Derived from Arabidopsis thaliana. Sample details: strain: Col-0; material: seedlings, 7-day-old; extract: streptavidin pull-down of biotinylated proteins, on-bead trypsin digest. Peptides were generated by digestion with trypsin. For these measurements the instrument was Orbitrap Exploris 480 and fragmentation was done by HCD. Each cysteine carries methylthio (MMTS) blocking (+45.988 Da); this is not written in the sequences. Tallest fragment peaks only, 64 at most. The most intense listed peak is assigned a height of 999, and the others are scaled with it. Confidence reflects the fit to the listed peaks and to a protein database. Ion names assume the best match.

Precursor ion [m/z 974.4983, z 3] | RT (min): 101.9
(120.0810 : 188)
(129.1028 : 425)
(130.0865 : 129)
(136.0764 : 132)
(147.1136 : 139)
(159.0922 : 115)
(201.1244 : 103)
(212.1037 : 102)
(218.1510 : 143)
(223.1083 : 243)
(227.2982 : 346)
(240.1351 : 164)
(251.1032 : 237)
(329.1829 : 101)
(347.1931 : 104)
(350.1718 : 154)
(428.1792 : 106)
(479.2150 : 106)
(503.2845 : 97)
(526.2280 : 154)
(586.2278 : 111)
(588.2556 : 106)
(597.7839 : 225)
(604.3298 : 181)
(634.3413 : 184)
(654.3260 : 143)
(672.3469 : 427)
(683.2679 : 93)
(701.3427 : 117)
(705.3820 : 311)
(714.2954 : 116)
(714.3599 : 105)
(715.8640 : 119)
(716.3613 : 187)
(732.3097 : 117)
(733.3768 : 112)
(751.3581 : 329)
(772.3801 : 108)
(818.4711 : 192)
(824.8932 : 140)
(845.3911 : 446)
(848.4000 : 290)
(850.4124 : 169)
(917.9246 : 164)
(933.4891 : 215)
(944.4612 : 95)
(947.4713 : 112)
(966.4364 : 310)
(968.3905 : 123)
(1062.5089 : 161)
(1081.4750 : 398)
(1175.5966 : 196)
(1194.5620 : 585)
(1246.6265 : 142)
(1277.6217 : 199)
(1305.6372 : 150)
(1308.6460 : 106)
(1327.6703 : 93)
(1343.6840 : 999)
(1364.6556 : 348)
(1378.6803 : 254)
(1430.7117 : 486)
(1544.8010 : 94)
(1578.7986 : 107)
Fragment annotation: 129.1028: y1-H2O+, 130.0865: y1-NH3+, 136.0764: immonium Y, 147.1136: y1+, 201.1244: internal IS, 223.1083: a2+, 251.1032: b2+, 350.1718: b3+, 479.2150: b4+, 526.2280: internal PANQD, 588.2556: internal PN[Deamidated]CII, 597.7839: b10++, 634.3413: y6+, 654.3260: b11++, 672.3469: y13++, 701.3427: internal PN[Deamidated]CIIL, 705.3820: y7+, 715.8640: y14++, 716.3613: y14++ iso1, 818.4711: y8+, 933.4891: y9+, 968.3905: b8+, 1081.4750: b9+, 1175.5966: y11+, 1194.5620: b10+, 1246.6265: y12+, 1327.6703: y25-NH3++, 1343.6840: y13+, 1378.6803: b12+, 1430.7117: y14+, 1578.7986: b14+
Leading candidate: SYVEKPN[Deamidated]CIILAISPANQDIATSDAIK
Confidence in the match: 85%
Precursor mass error: +5.8 ppm; Bonds covered: 17 of 26; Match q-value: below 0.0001; Taxon: Arabidopsis thaliana; Order taken from the database: S1-Y2, K5-C8, N17-Q18, T22-I26